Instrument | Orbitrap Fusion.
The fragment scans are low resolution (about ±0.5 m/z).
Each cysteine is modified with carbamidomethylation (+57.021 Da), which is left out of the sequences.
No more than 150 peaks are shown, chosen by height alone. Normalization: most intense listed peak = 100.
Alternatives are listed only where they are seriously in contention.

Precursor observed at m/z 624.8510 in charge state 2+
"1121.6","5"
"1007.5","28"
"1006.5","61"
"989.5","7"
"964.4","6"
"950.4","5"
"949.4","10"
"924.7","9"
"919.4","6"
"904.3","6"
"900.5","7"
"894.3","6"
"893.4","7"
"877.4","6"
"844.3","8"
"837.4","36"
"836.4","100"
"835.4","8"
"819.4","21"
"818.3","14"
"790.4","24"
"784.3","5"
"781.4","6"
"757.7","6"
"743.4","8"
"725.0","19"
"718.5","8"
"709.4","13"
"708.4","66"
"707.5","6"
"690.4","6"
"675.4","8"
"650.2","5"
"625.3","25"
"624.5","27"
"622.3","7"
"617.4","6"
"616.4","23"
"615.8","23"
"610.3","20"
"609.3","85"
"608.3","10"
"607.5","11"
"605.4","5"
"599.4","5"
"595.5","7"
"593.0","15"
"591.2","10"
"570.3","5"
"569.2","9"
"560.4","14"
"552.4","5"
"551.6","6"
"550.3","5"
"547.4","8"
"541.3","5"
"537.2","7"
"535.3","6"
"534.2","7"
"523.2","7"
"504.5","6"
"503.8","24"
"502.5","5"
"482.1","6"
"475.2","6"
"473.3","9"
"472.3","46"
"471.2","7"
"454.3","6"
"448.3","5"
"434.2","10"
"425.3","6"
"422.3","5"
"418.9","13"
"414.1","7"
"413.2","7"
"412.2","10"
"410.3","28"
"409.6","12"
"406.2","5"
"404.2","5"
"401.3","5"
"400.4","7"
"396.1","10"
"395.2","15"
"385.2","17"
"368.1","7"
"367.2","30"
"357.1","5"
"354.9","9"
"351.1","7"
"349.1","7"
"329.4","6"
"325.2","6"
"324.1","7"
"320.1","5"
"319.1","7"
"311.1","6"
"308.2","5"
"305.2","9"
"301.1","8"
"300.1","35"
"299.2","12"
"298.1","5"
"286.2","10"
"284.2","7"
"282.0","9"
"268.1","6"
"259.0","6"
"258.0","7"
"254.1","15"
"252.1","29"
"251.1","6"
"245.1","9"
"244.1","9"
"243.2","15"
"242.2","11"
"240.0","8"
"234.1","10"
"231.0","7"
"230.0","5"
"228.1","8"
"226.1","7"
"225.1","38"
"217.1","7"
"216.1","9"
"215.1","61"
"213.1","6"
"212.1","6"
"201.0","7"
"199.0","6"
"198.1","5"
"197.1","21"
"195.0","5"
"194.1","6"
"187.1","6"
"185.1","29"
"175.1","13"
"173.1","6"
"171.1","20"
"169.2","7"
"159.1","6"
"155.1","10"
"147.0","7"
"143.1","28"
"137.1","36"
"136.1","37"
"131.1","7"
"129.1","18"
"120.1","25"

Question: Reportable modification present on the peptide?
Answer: The answer is yes: a heavy SILAC label on R11.

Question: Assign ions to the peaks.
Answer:
y1	185.1
a2	215.1
b2-H2O	225.1
b2	243.2
y2-H2O	268.1
b3-H2O	282.0
y2	286.2
b3	300.1
y5²⁺	305.2
y6²⁺	354.9
y3	385.2
b4-H2O	395.2
y7²⁺	418.9
y4-H2O	454.3
y4	472.3
y4 isotope	473.3
y9²⁺	503.8
b5	541.3
y10²⁺	560.4
y5	609.3
y5 isotope	610.3
precursor-H2O²⁺	615.8
b6-H2O	622.3
y6-H2O	690.4
y6	708.4
y6 isotope	709.4
y7-NH3	819.4
y7	836.4
y7 isotope	837.4
y8	949.4
y8 isotope	950.4
y9-NH3	989.5
y9	1006.5
y9 isotope	1007.5

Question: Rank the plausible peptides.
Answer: ELGIQVHSVTR[Label:13C(6)15N(4)]
Est. probability: 0.99

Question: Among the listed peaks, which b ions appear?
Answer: b2, b3 and b5.

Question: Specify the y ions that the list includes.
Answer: y1, y2, y3, y4, y5, y6, y7, y8, y9 and y10.